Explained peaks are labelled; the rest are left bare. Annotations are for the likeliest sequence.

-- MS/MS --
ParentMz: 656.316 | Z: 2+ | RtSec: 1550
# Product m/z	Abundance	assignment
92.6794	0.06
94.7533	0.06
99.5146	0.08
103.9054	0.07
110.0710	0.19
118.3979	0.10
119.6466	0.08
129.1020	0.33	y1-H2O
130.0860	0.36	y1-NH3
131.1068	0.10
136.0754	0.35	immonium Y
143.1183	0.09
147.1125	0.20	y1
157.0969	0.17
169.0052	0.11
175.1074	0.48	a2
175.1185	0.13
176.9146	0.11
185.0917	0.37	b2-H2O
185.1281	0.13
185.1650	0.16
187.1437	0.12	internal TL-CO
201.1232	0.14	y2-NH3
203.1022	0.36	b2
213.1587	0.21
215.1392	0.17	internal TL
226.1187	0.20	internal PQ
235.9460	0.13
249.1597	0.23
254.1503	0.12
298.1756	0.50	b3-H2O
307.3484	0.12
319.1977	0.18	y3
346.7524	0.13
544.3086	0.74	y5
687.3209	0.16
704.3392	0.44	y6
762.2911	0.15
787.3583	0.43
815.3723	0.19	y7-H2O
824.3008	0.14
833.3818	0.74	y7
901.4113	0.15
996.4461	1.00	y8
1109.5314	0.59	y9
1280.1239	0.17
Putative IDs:
* TTLYEC[Carbamidomethyl]PQTAK	very high
Modifications: carbamidomethylation on C6
Calculated monoisotopic mass: 1310.6177 Da
Matched intensity: 66%
Backbone bonds with an ion: 7 of 10
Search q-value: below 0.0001
Precursor neutral mass: 1310.617 Da

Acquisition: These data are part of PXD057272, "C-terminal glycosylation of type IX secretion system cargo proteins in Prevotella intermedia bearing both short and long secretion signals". The sample was sourced from Prevotella intermedia ATCC 25611 = DSM 20706. Experimental condition: strain: ATCC 25611; medium: brain-heart infusion and tryptic soy broth with hemin, vitamin K and cysteine; time: 24 h growth. The sample was digested using trypsin. The mass spectrometer was Orbitrap Fusion Lumos.